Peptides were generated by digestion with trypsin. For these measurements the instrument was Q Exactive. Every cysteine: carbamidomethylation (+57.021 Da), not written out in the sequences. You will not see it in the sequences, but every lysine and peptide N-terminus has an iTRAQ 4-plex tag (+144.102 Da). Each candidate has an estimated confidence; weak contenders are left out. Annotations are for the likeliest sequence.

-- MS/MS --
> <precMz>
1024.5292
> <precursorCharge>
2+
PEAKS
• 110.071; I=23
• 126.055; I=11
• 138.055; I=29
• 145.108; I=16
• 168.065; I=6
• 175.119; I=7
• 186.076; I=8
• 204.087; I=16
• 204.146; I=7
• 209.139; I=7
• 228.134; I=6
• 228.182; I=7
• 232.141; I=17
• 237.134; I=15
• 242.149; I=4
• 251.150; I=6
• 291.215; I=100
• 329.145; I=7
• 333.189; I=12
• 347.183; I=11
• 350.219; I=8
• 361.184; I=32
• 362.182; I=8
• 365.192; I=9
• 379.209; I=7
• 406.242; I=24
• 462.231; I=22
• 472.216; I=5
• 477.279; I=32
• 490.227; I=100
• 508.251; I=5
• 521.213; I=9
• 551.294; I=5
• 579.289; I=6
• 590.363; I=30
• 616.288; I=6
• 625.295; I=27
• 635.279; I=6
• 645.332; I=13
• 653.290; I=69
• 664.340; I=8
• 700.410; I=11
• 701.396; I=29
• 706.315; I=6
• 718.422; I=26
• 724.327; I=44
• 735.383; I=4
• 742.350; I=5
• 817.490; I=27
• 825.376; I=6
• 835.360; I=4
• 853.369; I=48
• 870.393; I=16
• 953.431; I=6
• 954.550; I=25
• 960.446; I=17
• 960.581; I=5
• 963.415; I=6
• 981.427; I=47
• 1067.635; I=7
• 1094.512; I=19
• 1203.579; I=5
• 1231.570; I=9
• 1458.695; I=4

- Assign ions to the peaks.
  291.22 [y1] | 406.24 [y2] | 477.28 [y3] | 590.36 [y4] | 718.42 [y5] | 817.49 [y6] | 954.55 [y7] | 1067.64 [y8] | 232.14 [b1] | 361.18 [b2] | 490.23 [b3] | 653.29 [b4] | 724.33 [b5] | 853.37 [b6] | 981.43 [b7] | 1094.51 [b8] | 1231.57 [b9] | 616.29 [b9²⁺] | 1458.70 [b11] | 700.41 [y5-H2O] | 701.40 [y5-NH3] | 472.22 [b3-H2O] | 635.28 [b4-H2O] | 706.32 [b5-H2O] | 835.36 [b6-H2O] | 963.42 [b7-H2O] | 204.15 [a1] | 333.19 [a2] | 462.23 [a3] | 625.30 [a4] | 825.38 [a6] | 953.43 [a7] | 1203.58 [a9] | 209.14 [internal HV-CO] | 228.13 [internal VQ] | 237.13 [internal HV] | 242.15 [internal QL] | 251.15 [internal LH] | 329.15 [internal AEQ] | 350.22 [internal LHV] | 365.19 [internal HVQ] | 379.21 [internal QLH] | 508.25 [internal EQLH] | 110.07 [imm. H] | 145.11 [tag ion]

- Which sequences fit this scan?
  SEEYAEQLHVQLADK
Chance of being right: 99%

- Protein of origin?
  Outer dense fiber protein 2 (Odf2, A3KGV1), residues 416 to 430 (not unique: other genes encoding it, 1).

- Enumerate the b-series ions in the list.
  b1, b2, b3, b4, b5, b6, b7, b8, b9 and b11.

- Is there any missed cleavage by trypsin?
  No, none.

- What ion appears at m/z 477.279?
  m/z 477.279 corresponds to y3, i.e. the last 3 residues (ADK), charge 1+.